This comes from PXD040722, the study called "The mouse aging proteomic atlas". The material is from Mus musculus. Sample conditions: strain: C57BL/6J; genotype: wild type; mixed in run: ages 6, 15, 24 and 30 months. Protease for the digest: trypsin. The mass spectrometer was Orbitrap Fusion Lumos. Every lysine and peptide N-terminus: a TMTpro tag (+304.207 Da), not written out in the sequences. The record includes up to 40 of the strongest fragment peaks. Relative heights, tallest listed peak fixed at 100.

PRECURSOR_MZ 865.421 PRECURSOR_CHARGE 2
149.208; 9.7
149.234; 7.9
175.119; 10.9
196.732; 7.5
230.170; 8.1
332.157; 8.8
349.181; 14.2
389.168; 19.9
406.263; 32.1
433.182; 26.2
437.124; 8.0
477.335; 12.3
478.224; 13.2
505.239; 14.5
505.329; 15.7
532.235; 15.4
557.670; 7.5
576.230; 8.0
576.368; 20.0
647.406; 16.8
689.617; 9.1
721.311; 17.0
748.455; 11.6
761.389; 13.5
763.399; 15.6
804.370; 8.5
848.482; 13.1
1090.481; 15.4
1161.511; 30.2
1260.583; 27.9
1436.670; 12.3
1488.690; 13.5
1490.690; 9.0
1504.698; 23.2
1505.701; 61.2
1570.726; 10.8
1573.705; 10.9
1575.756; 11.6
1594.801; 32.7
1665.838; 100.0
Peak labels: y1+ 175.119, y3-NH3+ 332.157, y3+ 349.181, b1+ 406.263, a2+ 477.335, y4+ 478.224, b2+ 505.329, b3+ 576.368, b4+ 647.406, y6+ 721.311, b5+ 748.455, y10-CH4SO+ 1090.481, y11-CH4SO+ 1161.511, y12-CH4SO+ 1260.583
Putative peptide: TVAATNM[+15.9949]NEESSR
Conf.: very high
Alternatives: none
Molecular formula: C62[13C]7H117N19[15N]2O28S; Calculated mass: 1728.8273 Da; Bonds covered: 9 of 12; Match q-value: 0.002; Order not shown by the fragments: N6-M7, N8-E9